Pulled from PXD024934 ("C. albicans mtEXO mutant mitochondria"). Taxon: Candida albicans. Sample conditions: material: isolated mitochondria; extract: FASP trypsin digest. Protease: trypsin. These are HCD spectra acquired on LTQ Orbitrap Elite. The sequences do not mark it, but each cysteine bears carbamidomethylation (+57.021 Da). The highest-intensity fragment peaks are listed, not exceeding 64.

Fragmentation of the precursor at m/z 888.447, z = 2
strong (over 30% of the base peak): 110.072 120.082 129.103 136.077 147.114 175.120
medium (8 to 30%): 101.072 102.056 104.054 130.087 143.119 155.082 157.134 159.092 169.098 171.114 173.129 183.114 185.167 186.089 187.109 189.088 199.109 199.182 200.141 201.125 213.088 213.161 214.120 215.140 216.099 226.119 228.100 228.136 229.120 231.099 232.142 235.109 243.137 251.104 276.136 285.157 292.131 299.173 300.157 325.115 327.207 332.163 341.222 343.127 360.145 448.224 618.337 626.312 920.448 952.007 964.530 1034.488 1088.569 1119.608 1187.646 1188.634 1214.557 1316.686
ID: DGTSVEVDELIWTVGR
Assignment confidence: 90%
Other possibilities: none
Formula: C77H122N20O28; Monoisotopic mass: 1774.8737 Da; Matched intensity: 13%; Bonds covered: 6 of 15; Protein: Glutathione reductase (GLR1, Q59NQ5); Location: 310-325; Order taken from the database: D1-V5, D8-I11, W12-V14
Explained peaks: immonium E = 102.056; immonium W = 159.092; y1 = 175.120; y2 = 232.142; b4-H2O = 343.127; y5 = 618.337; y9 = 1088.569; y10 = 1187.646; y11 = 1316.686